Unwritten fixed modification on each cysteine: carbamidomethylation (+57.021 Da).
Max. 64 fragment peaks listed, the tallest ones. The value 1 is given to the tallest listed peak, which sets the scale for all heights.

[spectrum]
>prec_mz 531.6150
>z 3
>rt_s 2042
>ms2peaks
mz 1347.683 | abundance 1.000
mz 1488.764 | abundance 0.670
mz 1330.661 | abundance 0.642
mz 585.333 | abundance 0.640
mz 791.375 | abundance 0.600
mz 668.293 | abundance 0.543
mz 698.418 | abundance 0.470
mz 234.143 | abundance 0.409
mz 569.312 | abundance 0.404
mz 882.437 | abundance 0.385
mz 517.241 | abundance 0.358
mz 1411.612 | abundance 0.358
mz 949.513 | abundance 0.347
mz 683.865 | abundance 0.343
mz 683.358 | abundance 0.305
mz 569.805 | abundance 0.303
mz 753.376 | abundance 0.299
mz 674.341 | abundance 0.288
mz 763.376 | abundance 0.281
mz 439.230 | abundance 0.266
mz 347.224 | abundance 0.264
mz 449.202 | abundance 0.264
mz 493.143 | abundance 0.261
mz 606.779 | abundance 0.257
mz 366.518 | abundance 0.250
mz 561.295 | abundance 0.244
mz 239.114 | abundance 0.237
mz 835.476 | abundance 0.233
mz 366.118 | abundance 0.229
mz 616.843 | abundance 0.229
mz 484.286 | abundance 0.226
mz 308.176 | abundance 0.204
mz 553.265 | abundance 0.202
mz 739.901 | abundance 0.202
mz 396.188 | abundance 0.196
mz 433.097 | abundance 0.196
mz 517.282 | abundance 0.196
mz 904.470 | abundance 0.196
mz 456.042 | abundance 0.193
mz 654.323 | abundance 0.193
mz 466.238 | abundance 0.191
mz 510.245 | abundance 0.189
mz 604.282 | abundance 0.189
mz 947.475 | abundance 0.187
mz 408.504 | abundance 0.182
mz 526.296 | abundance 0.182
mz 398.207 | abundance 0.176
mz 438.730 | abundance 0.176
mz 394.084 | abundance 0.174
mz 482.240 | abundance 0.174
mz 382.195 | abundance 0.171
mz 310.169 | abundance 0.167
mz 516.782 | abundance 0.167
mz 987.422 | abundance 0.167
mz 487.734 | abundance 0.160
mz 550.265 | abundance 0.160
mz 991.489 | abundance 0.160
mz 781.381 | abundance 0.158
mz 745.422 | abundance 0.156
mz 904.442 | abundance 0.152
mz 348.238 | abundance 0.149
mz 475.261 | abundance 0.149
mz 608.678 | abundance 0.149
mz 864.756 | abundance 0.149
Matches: {"NLDLSTNHITHISK": 0.99}
Mods: none; Theoretical neutral mass: 1591.8318 Da; Error: -5.4 ppm; Backbone bonds with an ion: 9 of 13; From protein: Vasorin a (LOC116042877, A0A8C9WWI9); Protein positions: 99-112
Ions assigned:
234.143  y(2)
347.224  y(3)
439.230  internal THIS
466.238  internal TNHI
475.261  y(8)^2+
484.286  y(4)
516.782  y(9)-18^2+
517.282  y(9)-18^2+ 13C
585.333  y(5)
616.843  y(11)-18^2+
683.358  y(12)^2+
683.865  y(12)^2+ 13C
698.418  y(6)
739.901  y(13)^2+
835.476  y(7)
949.513  y(8)
991.489  b(9)-17
1347.683  y(12)-18

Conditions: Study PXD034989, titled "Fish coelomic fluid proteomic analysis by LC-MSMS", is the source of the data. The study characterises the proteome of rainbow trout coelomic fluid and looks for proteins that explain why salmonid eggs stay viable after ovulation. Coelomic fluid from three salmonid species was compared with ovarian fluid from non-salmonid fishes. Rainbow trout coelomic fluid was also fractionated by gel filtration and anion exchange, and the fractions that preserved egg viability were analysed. Digest: trypsin. What were the spectra measured on? timsTOF Pro.